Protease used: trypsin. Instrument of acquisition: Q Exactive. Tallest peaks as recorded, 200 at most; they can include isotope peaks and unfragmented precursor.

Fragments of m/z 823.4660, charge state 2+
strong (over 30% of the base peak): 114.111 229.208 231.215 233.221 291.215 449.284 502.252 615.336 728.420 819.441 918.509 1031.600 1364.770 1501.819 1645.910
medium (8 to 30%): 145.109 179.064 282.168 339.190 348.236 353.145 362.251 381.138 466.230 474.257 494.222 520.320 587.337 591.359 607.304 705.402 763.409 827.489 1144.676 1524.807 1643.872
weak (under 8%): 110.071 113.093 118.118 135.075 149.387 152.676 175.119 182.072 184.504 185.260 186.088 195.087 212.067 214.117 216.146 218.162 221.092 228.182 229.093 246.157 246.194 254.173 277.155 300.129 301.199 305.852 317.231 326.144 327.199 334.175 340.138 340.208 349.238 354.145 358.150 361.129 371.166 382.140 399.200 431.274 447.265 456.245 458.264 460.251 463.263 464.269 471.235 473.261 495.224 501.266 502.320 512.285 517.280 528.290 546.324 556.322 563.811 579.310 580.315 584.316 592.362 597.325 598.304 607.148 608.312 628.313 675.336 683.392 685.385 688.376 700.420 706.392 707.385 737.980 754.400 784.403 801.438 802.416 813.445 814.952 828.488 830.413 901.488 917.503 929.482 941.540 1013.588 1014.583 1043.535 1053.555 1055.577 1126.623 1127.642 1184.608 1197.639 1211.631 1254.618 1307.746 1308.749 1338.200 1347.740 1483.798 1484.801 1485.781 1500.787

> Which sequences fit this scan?
(+144.10)-HGYLLVNNAASAK(+144.10) (prob. 0.99)

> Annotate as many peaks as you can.
819.44 [y7], 615.34 [b4], 502.25 [b3], 449.28 [y3], 291.22 [y1], 114.11 [tag reporter], 1364.77 [y12], 918.51 [y8], 728.42 [b5], 1031.60 [y9], 362.25 [y2], 474.26 [a3], 520.32 [y4], 145.11 [whole tag], 591.36 [y5], 1144.68 [y10], 827.49 [b6], 587.34 [a4], 705.40 [y6], 282.17 [b1], 339.19 [b2], 334.18 [GYL internal], 1347.74 [y12-NH3], 814.95 [precursor-NH3++], 700.42 [a5], 901.49 [y8-NH3], 300.13 [NNA internal], 1055.58 [b8], 802.42 [y7-NH3], 1307.75 [y11], 254.17 [a1], 941.54 [b7], 229.09 [NN internal], 1013.59 [y9-H2O], 431.27 [y3-H2O], 1308.75 [y11 isotope], 110.07 [imm. H], 1197.64 [b10], 1127.64 [y10-NH3], 1126.62 [b9], 801.44 [y7-H2O], 221.09 [GY internal], 688.38 [y6-NH3], 371.17 [NNAA internal], 528.29 [b8++], 597.33 [b4-H2O], 399.20 [VNNA internal], 277.16 [YL internal], 563.81 [b9++], 186.09 [NA internal], 214.12 [VN internal], 1014.58 [y9-H2O isotope], 828.49 [b6 isotope], 592.36 [y5 isotope]

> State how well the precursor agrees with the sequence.
Compared with the calculated m/z (823.4668), the error amounts to -1.0 ppm.

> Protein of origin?
Recombination-associated protein RdgC (rdgC, O87408), residues 132 to 144.

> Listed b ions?
b1, b2, b3, b4, b5, b6, b7, b8, b9 and b10.